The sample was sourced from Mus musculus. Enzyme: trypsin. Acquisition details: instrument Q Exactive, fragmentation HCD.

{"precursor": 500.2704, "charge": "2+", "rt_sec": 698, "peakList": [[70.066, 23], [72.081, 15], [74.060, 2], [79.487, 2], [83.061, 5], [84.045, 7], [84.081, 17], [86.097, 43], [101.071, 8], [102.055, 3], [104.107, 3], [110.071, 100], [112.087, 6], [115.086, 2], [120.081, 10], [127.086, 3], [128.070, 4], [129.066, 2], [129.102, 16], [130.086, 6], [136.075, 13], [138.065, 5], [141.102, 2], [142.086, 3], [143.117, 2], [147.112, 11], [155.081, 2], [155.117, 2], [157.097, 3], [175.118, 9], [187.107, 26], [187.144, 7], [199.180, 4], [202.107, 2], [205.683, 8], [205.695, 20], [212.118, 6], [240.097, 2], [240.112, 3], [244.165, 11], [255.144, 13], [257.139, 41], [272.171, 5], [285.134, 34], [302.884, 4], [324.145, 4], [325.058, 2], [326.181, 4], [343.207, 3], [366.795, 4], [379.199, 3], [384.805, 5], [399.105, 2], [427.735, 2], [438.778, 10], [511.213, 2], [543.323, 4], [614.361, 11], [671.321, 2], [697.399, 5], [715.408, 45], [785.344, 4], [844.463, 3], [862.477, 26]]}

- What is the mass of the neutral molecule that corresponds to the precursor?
  A neutral mass of 998.526 Da follows from (m/z − 1.00728) × 2.

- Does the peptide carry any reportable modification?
  Nope.

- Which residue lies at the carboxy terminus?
  R = arginine.

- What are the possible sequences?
  HFTASLAPR
How sure: almost certain

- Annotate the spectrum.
  m/z 175.118: y1
m/z 272.171: y2
m/z 343.207: y3
m/z 543.323: y5
m/z 614.361: y6
m/z 715.408: y7
m/z 862.477: y8
m/z 285.134: b2
m/z 255.144: y2-17
m/z 326.181: y3-17
m/z 697.399: y7-18
m/z 844.463: y8-18
m/z 257.139: a2
m/z 70.066: imm. P
m/z 74.060: imm. T
m/z 86.097: imm. L/I
m/z 110.071: imm. H
m/z 112.087: imm. R-17
m/z 120.081: imm. F

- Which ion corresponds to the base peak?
  Ion imm. H is the peak at m/z 110.071: the immonium ion of histidine.